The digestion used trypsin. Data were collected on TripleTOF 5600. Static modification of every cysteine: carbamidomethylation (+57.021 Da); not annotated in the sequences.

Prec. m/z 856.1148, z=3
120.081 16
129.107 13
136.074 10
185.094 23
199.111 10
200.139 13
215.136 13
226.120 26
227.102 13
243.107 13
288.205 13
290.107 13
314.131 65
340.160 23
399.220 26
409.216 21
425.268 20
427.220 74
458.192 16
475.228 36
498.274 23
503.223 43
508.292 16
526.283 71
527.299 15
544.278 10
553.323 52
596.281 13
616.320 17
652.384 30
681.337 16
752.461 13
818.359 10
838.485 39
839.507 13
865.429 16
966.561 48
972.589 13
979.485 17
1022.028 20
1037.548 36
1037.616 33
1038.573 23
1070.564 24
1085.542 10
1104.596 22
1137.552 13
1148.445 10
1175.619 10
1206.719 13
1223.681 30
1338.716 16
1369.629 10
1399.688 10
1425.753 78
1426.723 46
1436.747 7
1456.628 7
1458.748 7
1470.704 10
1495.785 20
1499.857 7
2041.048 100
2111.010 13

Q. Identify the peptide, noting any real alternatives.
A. SPELVPQNYISDSVAQSVVQHLR
Reliability: 0.99

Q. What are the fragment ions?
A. immonium Y 136.074, b2 185.094, int. PQ 226.120, int. PE 227.102, int. QN 243.107, y2 288.205, b3 314.131, int. PQN 340.160, b4-18 409.216, y3 425.268, b4 427.220, int. PQNY 503.223, b5 526.283, y4 553.323, y5 652.384, y7 838.485, b8 865.429, y8 966.561, y19(2+) 1070.564, y11 1223.681, y12 1338.716, y13 1425.753, y18 2041.048

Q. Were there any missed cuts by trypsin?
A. Zero missed sites.

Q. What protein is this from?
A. von Willebrand factor A domain-containing protein 8 (A0A8D1FMQ3), residues 72 to 94; the same sequence is also encoded elsewhere (other genes: 37).

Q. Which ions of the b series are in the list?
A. b2, b3, b4, b5 and b8.